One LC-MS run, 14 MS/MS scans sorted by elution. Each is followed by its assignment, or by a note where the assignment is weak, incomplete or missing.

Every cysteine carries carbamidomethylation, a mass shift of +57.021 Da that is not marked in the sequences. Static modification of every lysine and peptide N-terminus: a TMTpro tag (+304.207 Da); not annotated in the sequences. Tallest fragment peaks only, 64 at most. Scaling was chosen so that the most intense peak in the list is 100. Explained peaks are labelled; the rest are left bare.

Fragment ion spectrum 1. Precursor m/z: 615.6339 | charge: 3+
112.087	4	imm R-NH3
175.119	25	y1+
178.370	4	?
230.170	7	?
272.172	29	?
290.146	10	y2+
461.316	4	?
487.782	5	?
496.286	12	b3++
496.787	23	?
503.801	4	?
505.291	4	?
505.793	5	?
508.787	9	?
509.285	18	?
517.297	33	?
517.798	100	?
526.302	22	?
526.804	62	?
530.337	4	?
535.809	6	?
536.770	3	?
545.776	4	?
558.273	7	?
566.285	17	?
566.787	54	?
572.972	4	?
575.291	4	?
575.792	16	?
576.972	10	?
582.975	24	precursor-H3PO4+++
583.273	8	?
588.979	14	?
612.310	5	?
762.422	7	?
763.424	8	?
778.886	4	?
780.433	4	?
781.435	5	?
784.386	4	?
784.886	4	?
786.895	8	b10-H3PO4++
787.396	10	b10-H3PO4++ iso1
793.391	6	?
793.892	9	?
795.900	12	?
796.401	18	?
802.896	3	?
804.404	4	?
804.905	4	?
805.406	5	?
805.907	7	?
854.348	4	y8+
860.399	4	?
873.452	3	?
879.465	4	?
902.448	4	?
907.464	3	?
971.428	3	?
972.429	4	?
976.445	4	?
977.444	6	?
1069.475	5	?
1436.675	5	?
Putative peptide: KSS(+79.97)SSSSSEDR [45%]; or KS(+79.97)SSSSSSEDR [20%]; or KSSSSS(+79.97)SSEDR [5%]
The fragments leave the site open.

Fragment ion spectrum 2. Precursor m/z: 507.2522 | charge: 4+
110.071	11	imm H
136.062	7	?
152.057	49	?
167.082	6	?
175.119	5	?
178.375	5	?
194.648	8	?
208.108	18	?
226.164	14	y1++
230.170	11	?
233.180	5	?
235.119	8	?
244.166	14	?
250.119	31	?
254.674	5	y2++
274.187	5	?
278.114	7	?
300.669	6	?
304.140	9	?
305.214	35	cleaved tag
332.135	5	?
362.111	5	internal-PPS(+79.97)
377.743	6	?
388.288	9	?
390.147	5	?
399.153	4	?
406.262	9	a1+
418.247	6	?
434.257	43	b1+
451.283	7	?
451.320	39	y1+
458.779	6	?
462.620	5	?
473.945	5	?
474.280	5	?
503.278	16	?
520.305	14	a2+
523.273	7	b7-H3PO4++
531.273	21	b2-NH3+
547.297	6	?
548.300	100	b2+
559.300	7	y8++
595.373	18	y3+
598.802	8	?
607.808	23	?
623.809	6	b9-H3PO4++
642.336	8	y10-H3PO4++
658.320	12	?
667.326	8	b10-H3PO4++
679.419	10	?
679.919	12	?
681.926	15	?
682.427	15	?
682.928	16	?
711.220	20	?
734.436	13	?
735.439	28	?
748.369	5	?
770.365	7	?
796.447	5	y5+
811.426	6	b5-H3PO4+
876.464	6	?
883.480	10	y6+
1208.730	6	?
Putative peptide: ENPPS(+79.97)PHSNSSGK [99%]
Mods: phosphorylation on S5
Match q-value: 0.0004
Source protein: Swi5-dependent recombination DNA repair protein 1 homolog (Sfr1, Q8BP27)

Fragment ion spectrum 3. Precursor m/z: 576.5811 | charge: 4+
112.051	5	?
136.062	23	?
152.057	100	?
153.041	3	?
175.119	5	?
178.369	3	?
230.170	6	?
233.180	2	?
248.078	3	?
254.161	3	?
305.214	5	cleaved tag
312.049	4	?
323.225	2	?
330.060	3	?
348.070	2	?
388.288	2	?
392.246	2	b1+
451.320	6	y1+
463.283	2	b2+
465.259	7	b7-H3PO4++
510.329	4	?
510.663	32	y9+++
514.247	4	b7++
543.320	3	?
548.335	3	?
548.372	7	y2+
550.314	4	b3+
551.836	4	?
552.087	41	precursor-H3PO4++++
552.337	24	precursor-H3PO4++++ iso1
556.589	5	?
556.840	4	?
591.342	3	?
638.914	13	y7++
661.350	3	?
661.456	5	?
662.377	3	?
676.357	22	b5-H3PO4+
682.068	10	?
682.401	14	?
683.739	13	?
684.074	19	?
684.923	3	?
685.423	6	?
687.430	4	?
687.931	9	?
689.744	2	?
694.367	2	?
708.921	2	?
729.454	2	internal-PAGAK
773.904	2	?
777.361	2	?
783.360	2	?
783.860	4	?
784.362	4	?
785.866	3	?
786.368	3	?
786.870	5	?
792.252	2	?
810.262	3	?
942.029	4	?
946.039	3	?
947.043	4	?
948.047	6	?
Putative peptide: SASGS(+79.97)PRPAGAKPK [98%]
Mods: phosphorylation on S5
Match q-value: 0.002
Source protein: Histone deacetylase complex subunit SAP130 (Sap130, Q8BIH0)

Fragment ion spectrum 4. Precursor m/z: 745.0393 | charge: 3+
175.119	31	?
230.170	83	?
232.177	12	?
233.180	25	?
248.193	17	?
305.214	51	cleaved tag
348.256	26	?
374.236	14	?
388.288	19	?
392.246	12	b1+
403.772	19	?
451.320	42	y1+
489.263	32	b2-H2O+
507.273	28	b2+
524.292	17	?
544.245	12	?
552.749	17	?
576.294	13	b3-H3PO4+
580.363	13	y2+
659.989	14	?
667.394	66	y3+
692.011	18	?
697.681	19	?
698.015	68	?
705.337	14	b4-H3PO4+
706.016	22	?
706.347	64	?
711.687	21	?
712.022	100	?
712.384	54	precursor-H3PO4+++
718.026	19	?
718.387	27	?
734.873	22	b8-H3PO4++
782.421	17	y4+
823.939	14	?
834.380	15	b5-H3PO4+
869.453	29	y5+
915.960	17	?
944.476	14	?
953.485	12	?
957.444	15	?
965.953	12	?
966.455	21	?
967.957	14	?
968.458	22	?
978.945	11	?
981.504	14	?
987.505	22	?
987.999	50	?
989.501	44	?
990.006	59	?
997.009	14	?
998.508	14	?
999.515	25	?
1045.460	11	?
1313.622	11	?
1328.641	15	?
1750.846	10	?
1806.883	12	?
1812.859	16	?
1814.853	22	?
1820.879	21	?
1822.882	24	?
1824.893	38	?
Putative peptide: SDS(+79.97)EEKSDSEK [98%]
Mods: phosphorylation on S3
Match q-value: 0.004
Source protein: Translocation protein SEC62 (Sec62, Q8BU14)

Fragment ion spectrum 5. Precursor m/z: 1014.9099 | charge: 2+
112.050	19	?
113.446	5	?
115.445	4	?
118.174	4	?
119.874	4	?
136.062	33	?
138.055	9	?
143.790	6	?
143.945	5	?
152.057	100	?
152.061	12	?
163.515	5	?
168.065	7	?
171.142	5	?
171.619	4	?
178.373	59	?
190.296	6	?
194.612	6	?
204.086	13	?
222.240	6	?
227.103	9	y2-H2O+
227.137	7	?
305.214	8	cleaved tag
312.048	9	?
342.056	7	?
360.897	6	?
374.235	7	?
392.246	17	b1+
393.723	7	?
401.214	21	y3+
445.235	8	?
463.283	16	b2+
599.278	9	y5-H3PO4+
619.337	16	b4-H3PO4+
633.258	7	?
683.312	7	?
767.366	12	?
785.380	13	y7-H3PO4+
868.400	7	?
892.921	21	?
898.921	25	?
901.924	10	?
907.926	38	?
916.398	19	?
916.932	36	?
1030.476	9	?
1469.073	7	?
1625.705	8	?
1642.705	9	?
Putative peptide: SASS(+79.97)GAEGDVSS(+79.97)EREP [40%]; or SAS(+79.97)SGAEGDVSS(+79.97)EREP [30%]; or SASS(+79.97)GAEGDVS(+79.97)SEREP [10%]; or SAS(+79.97)SGAEGDVS(+79.97)SEREP [10%]
The fragments leave the site open.
Source protein: D-aminoacyl-tRNA deacylase 1 (Dtd1, Q9DD18)

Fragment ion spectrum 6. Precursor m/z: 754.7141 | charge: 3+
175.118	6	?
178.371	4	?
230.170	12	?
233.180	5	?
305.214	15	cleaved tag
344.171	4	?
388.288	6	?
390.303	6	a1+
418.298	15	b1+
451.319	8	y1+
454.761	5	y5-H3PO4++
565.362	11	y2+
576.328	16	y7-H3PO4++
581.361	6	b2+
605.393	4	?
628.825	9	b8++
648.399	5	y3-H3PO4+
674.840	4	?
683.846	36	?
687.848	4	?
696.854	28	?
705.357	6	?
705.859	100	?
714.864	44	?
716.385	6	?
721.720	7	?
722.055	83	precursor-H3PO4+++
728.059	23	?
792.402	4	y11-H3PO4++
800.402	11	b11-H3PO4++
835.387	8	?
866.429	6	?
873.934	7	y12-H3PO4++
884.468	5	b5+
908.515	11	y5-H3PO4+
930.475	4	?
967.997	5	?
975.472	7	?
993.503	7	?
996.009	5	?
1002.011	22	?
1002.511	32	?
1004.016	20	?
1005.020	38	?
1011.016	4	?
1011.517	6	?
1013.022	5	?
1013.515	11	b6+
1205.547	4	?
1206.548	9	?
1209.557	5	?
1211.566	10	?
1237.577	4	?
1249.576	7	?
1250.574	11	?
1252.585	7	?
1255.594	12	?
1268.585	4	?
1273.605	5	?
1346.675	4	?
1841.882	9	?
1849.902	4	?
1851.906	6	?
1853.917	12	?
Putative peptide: LYSSEESRPYT(+79.97)NK [99%]
Mods: phosphorylation on T11
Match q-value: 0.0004
Source protein: Cyclin-dependent kinase 13 (Cdk13, Q69ZA1)

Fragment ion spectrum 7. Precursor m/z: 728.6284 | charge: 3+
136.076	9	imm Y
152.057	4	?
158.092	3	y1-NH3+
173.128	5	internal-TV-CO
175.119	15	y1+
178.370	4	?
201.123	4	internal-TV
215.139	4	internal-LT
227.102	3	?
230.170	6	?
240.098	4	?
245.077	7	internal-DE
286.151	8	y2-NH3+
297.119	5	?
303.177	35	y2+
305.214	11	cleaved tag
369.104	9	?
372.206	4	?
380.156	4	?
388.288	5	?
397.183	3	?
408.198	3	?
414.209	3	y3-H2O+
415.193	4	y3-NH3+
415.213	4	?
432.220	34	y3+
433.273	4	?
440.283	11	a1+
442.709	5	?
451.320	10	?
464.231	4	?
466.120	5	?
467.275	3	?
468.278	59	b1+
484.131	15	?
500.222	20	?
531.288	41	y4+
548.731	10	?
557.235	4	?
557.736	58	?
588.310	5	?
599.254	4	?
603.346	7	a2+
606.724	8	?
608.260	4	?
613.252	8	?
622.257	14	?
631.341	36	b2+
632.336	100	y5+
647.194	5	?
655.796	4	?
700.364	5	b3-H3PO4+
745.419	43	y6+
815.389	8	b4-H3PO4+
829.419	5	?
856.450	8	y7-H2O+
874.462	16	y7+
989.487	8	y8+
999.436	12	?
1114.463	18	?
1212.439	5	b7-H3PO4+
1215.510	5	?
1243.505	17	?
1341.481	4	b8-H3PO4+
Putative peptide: YYS(+79.97)DS(+79.97)DDELTVEQR [99%]
Mods: phosphorylation on S3 and phosphorylation on S5
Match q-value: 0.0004
Source protein: Biorientation of chromosomes in cell division protein 1-like 1 (Bod1l, E9Q6J5)

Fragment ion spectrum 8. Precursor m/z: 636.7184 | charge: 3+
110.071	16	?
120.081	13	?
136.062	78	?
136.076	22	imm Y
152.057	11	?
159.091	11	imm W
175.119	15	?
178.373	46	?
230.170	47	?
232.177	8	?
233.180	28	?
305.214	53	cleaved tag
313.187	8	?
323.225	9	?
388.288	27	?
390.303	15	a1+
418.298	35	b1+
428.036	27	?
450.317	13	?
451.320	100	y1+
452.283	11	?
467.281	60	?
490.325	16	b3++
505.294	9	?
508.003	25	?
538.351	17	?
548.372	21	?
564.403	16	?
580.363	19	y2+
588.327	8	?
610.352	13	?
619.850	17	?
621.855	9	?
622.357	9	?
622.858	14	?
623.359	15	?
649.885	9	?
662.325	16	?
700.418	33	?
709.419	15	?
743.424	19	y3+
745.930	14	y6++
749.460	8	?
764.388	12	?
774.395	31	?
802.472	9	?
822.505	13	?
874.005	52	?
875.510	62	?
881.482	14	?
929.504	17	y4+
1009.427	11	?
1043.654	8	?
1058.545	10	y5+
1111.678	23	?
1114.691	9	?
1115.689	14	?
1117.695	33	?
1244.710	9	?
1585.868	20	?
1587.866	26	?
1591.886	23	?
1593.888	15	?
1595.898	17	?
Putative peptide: IKEWYEK [99%]
Mods: only the fixed ones
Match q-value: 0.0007

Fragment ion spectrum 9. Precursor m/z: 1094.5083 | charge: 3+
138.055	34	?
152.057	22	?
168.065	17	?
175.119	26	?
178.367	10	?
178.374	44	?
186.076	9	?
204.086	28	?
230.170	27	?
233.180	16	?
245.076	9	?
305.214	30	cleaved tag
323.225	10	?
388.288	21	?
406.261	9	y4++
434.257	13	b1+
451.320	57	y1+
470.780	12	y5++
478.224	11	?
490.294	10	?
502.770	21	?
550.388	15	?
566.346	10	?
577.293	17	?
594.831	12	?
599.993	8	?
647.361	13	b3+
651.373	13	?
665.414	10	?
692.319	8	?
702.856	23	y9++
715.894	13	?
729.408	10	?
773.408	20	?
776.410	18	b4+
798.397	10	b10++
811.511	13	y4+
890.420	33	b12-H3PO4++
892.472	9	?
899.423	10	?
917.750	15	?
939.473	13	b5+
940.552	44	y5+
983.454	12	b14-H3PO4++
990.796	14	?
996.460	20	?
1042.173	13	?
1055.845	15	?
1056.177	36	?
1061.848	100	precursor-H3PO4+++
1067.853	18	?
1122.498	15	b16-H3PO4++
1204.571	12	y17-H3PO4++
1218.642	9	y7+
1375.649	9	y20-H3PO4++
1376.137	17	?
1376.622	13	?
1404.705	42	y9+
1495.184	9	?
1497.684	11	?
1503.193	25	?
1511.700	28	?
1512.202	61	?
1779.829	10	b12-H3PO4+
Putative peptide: ENVEYIEREES(+79.97)DGEYDEFGRK [99%]
Mods: phosphorylation on S11
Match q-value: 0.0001
Source protein: Zinc finger Ran-binding domain-containing protein 2 (Zranb2, Q9R020)

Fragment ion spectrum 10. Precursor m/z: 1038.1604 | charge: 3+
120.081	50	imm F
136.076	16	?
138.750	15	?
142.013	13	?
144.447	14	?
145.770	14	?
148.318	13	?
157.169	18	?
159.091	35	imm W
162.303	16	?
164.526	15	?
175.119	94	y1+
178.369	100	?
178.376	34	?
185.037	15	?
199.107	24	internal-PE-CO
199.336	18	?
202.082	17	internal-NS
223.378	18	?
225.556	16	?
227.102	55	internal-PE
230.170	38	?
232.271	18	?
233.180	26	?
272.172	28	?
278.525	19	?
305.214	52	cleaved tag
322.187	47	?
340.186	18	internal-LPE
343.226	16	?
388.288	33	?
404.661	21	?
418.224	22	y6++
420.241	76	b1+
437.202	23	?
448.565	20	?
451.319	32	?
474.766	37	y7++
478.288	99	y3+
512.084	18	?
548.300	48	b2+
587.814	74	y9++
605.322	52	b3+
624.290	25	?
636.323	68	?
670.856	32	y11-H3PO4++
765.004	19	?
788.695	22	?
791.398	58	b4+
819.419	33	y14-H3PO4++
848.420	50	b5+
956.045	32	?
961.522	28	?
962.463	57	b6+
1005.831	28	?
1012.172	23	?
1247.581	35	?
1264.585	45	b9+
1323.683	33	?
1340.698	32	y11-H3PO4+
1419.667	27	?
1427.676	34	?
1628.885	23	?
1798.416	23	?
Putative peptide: DQGWGNSQSLPEAPS(+79.97)PELLEDFRR [98%]
Mods: phosphorylation on S15
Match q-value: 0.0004
Source protein: Microtubule organization protein AKNA (Akna, Q80VW7)

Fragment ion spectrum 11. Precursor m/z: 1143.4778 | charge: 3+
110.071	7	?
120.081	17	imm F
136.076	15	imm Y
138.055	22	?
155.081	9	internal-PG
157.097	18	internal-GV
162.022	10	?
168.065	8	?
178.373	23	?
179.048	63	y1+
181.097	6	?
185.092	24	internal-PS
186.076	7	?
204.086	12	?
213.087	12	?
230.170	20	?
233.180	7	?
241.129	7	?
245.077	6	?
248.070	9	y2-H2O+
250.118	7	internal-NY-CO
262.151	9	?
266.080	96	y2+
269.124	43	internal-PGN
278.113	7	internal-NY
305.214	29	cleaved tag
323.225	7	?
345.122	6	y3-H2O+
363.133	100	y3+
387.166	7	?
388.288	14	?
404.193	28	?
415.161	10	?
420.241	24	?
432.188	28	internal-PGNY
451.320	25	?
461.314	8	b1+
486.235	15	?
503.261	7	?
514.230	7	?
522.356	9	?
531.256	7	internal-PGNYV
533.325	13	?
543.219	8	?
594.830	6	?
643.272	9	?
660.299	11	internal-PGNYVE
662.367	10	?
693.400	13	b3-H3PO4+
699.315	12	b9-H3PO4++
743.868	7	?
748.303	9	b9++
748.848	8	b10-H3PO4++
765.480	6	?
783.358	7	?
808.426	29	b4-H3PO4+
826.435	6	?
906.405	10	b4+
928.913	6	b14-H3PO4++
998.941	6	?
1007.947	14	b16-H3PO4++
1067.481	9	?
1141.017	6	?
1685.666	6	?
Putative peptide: RYS(+79.97)DGWCEGVSSEGTGFFPGNYVEPSC [90%]
Mods: phosphorylation on S3
Source protein: ABI gene family member 3 (Abi3, Q8BYZ1)

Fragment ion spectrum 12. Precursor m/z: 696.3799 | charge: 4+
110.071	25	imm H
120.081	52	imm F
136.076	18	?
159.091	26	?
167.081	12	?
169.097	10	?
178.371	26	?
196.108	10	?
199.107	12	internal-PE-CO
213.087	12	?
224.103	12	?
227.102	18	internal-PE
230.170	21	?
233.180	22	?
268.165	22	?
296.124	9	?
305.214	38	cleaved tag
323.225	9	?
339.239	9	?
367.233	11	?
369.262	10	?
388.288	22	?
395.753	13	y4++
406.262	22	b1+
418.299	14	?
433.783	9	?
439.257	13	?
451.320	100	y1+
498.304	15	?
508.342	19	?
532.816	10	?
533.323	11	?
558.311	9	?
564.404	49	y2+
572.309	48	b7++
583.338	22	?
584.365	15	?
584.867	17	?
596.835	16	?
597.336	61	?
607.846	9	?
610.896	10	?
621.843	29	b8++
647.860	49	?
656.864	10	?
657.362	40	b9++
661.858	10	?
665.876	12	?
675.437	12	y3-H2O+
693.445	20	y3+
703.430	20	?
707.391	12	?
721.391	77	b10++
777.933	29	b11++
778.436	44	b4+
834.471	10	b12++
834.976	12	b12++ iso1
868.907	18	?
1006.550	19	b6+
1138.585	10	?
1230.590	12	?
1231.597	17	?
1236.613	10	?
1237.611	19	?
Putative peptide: TPFQVEHVAQLLTGS(+79.97)PELK [80%]; or TPFQVEHVAQLLT(+79.97)GSPELK [15%]
The fragments leave the site open.
Source protein: m7GpppX diphosphatase (Dcps, Q9DAR7)

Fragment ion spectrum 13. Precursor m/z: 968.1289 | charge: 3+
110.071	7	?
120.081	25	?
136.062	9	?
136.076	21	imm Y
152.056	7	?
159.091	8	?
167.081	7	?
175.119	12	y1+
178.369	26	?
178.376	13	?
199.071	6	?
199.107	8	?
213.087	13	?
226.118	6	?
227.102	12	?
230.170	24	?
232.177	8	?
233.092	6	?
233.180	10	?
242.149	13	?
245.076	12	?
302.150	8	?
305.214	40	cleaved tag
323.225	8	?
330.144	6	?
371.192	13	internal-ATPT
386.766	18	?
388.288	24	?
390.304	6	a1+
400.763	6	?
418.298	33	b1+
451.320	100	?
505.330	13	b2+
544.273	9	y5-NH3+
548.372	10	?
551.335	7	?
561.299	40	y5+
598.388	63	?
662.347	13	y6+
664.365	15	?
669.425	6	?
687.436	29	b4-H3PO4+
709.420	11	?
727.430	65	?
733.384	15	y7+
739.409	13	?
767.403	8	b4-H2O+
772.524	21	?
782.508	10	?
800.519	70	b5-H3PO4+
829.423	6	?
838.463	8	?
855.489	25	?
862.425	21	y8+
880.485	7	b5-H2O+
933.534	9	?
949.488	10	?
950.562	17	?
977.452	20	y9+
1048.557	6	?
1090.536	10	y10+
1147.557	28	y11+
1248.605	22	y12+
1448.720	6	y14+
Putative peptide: LSIS(+79.97)LPS(+79.97)YESLTGLDEATPTSTR [65%]; or LSIS(+79.97)LPSY(+79.97)ESLTGLDEATPTSTR [20%]; or LS(+79.97)ISLPS(+79.97)YESLTGLDEATPTSTR [5%]; or LSIS(+79.97)LPSYES(+79.97)LTGLDEATPTSTR [5%]
The fragments leave the site open.
Source protein: Transmembrane protein 51 (Tmem51, Q99LG1)

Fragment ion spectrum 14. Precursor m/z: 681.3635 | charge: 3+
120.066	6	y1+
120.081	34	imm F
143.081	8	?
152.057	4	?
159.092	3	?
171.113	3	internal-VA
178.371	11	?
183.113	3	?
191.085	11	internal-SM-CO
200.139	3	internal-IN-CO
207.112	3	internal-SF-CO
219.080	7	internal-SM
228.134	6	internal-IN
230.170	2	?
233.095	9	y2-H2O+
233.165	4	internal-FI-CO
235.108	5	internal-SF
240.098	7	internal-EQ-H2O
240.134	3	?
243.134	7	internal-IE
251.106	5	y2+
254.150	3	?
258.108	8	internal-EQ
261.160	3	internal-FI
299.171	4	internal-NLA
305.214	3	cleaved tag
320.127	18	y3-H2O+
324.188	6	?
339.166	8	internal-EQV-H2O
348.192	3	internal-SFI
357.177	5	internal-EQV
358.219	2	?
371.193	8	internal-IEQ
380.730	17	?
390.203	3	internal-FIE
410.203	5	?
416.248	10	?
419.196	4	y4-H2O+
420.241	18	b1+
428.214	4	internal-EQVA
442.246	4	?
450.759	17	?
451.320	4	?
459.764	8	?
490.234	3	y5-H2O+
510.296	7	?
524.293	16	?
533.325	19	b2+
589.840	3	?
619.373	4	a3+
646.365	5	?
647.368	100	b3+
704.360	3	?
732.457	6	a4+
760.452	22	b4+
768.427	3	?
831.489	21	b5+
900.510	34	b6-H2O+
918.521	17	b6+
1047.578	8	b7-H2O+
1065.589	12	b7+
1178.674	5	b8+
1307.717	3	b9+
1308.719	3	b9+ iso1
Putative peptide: DINLASFIEQVAVSMT [99%]
Mods: only the fixed ones
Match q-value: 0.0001
Source protein: Pterin-4-alpha-carbinolamine dehydratase (Pcbd1, P61458)

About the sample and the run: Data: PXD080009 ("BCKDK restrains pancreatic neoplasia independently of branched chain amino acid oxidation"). Source species: Mus musculus. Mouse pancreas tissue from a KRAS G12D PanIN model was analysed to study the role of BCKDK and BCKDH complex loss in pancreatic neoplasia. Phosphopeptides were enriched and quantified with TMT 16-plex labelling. Sample details: material: pancreas tissue; extract: phosphopeptide enrichment (Fe-NTA). Enzyme: trypsin. Which instrument and fragmentation? Orbitrap Fusion Lumos and HCD.